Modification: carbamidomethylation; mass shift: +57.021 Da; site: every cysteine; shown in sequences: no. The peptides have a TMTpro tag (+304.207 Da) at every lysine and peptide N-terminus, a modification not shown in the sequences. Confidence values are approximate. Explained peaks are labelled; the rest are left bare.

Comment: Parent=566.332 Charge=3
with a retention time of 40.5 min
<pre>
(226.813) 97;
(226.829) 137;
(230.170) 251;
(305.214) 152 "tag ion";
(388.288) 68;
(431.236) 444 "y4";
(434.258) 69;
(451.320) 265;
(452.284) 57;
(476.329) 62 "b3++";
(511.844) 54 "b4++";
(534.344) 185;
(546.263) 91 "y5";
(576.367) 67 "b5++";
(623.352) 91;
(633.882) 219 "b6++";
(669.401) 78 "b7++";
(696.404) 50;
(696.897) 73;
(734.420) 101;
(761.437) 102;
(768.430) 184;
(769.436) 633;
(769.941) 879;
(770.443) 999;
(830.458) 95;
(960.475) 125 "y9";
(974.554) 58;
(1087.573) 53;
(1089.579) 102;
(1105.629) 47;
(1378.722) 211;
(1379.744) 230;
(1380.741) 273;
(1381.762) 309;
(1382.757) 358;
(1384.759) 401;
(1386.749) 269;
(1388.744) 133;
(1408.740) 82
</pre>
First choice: KTLAEDANAR 0.90
PTMs: only the fixed ones
Formula: C60[13C]14H127N17[15N]4O23
Bonds covered: 6 of 9
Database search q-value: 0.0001
Protein: Uncharacterized protein (Bd0810, Q6MPN8)
Observed mass: 1695.974 Da
Order not shown by the fragments: T2-L3, N8-R10

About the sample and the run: Sample from Bdellovibrio bacteriovorus HD100. Recorded for this sample: strain: HD100 and K-12 MG1655; material: cell pellet; genotype: wild type; medium: Ca/HEPES buffer. The sample was digested using trypsin. Mass spectrometer: Orbitrap Fusion Lumos.